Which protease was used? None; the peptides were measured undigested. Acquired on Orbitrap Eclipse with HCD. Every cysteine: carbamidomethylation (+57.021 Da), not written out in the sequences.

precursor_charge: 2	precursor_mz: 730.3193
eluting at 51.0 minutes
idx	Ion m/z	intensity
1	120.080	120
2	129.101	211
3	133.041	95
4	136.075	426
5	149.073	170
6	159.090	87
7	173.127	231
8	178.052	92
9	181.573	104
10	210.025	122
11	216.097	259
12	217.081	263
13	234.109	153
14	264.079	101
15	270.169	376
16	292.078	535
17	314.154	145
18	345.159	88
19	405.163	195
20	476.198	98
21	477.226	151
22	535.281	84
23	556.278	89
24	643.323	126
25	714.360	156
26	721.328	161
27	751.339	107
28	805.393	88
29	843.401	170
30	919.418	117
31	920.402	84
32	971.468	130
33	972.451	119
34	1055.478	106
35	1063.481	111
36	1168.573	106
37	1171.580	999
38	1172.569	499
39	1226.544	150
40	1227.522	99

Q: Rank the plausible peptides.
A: {"MCLAKWESGYNT": 0.99}

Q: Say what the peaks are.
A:
  234.109 y2
  1055.478 y9
  1168.573 y10
  292.078 b2
  405.163 b3
  476.198 b4
  919.418 b7
  1063.481 b9
  1226.544 b10
  216.097 y2-H2O
  217.081 y2-NH3
  264.079 a2
  721.328 precursor-H2O++
  345.159 int(CLA)
  136.075 immonium Y
  159.090 immonium W